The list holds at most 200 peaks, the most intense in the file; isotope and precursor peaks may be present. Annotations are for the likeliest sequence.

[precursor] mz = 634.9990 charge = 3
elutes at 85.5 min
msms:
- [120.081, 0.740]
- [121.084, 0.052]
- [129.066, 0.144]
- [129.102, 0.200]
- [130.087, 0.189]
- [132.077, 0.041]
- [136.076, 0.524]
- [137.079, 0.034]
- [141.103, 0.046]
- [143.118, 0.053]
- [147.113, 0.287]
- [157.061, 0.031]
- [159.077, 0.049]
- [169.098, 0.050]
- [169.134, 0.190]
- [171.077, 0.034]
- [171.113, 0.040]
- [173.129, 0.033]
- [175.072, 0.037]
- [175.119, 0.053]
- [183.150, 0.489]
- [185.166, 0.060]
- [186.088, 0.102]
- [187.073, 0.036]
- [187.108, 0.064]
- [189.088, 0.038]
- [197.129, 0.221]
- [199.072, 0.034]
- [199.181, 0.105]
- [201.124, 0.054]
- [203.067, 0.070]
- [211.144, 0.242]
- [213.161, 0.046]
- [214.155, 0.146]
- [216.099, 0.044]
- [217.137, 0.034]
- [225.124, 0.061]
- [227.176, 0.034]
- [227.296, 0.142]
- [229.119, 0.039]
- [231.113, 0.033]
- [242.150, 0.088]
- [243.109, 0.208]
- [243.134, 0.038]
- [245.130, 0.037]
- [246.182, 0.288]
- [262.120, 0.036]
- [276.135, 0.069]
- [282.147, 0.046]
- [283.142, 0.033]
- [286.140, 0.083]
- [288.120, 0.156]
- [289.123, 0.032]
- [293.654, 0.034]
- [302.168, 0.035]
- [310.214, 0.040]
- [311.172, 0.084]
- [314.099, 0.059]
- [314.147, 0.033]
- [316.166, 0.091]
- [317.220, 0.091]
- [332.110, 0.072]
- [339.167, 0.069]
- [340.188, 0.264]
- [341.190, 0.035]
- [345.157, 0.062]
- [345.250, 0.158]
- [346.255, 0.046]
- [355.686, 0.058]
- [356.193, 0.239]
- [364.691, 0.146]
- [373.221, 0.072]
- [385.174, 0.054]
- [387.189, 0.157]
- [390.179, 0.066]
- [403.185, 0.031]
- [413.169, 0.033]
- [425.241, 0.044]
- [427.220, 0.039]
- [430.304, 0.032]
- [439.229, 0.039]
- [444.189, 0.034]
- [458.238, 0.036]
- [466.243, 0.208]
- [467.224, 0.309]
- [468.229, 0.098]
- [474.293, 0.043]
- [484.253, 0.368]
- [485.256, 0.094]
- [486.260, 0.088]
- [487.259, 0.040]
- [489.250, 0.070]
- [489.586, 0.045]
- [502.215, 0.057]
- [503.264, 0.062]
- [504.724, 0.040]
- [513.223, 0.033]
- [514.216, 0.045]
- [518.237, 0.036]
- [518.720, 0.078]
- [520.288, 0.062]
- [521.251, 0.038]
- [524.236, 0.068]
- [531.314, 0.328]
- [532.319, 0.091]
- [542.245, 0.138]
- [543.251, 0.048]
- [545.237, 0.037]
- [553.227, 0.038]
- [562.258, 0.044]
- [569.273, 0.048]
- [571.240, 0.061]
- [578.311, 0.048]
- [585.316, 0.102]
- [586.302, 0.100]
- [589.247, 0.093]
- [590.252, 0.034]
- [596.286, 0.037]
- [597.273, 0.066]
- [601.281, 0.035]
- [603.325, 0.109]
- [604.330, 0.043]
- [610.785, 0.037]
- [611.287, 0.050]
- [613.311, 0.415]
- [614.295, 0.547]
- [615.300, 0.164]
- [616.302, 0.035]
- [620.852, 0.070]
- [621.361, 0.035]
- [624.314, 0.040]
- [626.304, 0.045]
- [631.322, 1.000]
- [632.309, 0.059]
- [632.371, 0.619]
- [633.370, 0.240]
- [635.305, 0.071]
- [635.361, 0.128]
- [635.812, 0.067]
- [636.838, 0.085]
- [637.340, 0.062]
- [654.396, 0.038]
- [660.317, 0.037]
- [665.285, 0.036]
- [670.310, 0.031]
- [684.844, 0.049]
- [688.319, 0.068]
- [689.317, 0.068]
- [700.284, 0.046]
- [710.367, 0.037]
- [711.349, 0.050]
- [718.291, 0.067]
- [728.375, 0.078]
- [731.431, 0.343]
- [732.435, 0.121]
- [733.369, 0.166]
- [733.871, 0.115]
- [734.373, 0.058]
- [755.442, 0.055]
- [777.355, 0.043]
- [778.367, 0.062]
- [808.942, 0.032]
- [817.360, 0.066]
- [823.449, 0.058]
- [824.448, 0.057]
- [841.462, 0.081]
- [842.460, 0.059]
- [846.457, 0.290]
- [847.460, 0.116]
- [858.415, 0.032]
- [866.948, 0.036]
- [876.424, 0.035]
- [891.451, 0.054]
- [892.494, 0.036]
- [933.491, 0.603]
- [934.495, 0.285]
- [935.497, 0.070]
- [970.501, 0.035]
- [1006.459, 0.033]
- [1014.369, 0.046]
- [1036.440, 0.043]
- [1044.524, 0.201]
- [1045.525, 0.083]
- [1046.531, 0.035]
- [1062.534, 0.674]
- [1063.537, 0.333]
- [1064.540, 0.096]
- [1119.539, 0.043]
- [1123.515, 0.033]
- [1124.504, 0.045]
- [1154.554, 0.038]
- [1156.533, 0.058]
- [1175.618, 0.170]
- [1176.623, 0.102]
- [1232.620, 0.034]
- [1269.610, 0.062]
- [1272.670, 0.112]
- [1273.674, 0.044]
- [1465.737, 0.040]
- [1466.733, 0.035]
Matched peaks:
* 631.322 = b(6)
* 120.081 = F immonium
* 1062.534 = y(10)
* 933.491 = y(9)
* 614.295 = b(6)-NH3
* 183.150 = int PI-CO
* 613.311 = b(6)-H2O
* 484.253 = b(5)
* 731.431 = y(7)
* 1063.537 = y(10) isotope
* 531.314 = y(5)
* 467.224 = b(5)-NH3
* 846.457 = y(8)
* 246.182 = y(2)
* 147.113 = y(1)
* 934.495 = y(9) isotope
* 340.188 = int PIE
* 211.144 = int PI
* 356.193 = b(4)
* 243.109 = int GGQ
* 466.243 = b(5)-H2O
* 1044.524 = y(10)-H2O
* 129.102 = y(1)-H2O
* 130.087 = y(1)-NH3
* 1175.618 = y(11)
* 615.300 = b(6)-NH3 isotope
* 345.250 = y(3)
* 387.189 = int VTGE
* 288.120 = int TGE
* 214.155 = a(2)
* 542.245 = int PIESD
* 732.435 = y(7) isotope
* 847.460 = y(8) isotope
* 1272.670 = y(12)
* 603.325 = a(6)
* 186.088 = int GQ
* 1176.623 = y(11) isotope
* 468.229 = b(5)-NH3 isotope
* 1064.540 = y(10) 2nd isotope
* 485.256 = b(5) isotope
* 532.319 = y(5) isotope
* 242.150 = b(2)
* 636.838 = y(12)++
* 286.140 = int GEV
* 1045.525 = y(10)-H2O isotope
* 841.462 = b(8)
* 728.375 = b(7)
* 332.110 = int ESD
* 935.497 = y(9) 2nd isotope
* 203.067 = int SD
* 339.167 = b(4)-NH3
* 276.135 = int QF
* 390.179 = int GGQF
* 637.340 = y(12)++ isotope
* 225.124 = b(2)-NH3
* 314.099 = int ESD-H2O
* 842.460 = b(8) isotope
* 823.449 = b(8)-H2O
* 824.448 = b(8)-H2O isotope
* 201.124 = int VT
* 143.118 = int LG-CO
* 121.084 = F immonium isotope
* 711.349 = b(7)-NH3
* 159.077 = int TG
* 543.251 = int PIESD isotope
* 346.255 = y(3) isotope
* 282.147 = b(3)-NH3
* 1273.674 = y(12) isotope
* 474.293 = y(4)
* 604.330 = a(6) isotope
* 171.113 = int LG
* 487.259 = int FPIE
* 229.119 = int EV
* 427.220 = int PIES
* 243.134 = int IE
* 1154.554 = b(11)-H2O
* 710.367 = y(13)++
* 175.072 = int SD-CO
* 245.130 = int FP
* 187.073 = int GE
* 1046.531 = y(10)-H2O 2nd isotope
* 616.302 = b(6)-NH3 2nd isotope
* 970.501 = b(9)
* 341.190 = int PIE isotope
* 173.129 = y(3)++
* 289.123 = int TGE isotope
* 403.185 = int SDVT
Best match: QLGGQFPIESDVTGEVVK
Certainty: firm
Next best: nothing close
PTMs: none | Monoisotopic mass: 1901.9735 Da | Precursor mass error: +0.9 ppm | Intensity explained: 64% | Cleavages seen: 14 of 17 | Neutral mass: 1901.975 Da | Termini: one end was not made by the enzyme

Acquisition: Sample origin: Arabidopsis thaliana. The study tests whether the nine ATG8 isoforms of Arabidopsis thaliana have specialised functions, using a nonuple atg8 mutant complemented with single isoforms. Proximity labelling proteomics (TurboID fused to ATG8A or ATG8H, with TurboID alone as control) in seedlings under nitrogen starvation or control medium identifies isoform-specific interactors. Experimental condition: strain: Col-0; material: seedlings, 7-day-old; extract: streptavidin pull-down of biotinylated proteins, on-bead trypsin digest. Digestion was done with trypsin. Run on Orbitrap Exploris 480, fragmented with HCD.